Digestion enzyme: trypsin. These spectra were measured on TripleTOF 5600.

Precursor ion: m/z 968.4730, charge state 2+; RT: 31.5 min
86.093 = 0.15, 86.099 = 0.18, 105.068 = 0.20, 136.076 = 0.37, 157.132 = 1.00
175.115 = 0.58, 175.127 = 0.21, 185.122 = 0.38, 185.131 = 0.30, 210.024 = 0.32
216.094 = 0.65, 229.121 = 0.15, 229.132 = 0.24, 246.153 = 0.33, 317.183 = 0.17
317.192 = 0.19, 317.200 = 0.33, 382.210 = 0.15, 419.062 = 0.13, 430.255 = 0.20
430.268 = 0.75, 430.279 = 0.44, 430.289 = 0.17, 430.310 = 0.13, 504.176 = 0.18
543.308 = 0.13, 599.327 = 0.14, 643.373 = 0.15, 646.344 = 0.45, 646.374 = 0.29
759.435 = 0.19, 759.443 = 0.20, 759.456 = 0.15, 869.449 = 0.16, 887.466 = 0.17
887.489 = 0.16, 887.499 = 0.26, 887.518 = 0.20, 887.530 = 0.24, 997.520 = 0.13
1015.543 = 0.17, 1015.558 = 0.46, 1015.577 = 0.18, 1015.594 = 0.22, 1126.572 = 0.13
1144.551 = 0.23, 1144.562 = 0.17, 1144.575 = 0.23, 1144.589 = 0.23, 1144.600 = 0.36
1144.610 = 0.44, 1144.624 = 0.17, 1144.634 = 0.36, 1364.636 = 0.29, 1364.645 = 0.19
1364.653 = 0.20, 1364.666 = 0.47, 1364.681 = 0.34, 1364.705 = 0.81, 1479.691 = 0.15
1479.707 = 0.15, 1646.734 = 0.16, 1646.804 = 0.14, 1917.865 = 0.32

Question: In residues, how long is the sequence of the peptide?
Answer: Number of residues: 18.

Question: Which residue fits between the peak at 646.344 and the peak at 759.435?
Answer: Spacing 113.091 -> leucine or isoleucine (L/I), residue mass 113.084.

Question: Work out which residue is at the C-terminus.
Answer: Residue: arginine (R).

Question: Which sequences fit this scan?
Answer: AISQGDGYEQQLTDLAAR (prob. 99%)

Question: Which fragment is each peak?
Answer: 157.132 [a2], 1015.558 [y9], 646.344 [y6], 430.279 [y4], 136.076 [immonium Y], 1144.600 [y10], 1364.681 [y12], 246.153 [y2], 185.131 [b2], 887.499 [y8], 229.132 [y2-NH3], 317.192 [y3], 759.435 [y7], 86.099 [immonium L/I], 382.210 [b4-H2O], 1479.707 [y13], 1646.804 [y15-H2O], 1126.572 [y10-H2O]